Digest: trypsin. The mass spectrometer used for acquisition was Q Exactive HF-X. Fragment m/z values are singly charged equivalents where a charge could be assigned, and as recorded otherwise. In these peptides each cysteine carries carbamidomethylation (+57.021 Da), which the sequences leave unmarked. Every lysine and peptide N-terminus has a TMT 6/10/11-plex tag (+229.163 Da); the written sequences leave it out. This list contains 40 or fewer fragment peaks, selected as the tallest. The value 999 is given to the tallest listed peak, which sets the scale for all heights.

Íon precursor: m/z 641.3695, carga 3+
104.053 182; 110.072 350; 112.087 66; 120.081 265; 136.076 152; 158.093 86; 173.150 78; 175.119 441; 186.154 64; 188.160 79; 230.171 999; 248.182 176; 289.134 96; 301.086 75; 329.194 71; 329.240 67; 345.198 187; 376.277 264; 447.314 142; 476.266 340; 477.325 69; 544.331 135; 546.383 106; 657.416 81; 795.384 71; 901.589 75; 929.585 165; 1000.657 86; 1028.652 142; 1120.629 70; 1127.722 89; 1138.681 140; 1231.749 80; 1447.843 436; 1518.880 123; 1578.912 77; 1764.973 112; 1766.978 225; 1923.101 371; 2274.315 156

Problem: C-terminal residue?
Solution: Arginine [R].

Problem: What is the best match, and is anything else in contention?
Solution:
1. DVQKVVGFDAVMR (very high, 99%)

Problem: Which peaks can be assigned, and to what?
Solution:
230.171: intact tag
175.119: y1
476.266: y4
120.081: imm(F)
345.198: b1
104.053: imm(M)
929.585: b4
1028.652: b5
544.331: a3
289.134: y2-NH3
1127.722: b6
1000.657: a5
158.093: y1-NH3
901.589: a4
795.384: y7
112.087: imm(R-NH3)

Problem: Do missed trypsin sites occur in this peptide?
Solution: 1; cleavage was missed after K4.

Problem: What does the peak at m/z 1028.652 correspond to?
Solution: m/z 1028.652 is labelled b5, which refers to the first 5 residues (DVQKV), charge 1+.

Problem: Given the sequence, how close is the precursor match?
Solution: The m/z calculates to 641.3693, so the error is +0.3 ppm.

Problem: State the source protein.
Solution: Protein transport protein Sec24C (SEC24C, P53992), residues 742 to 754.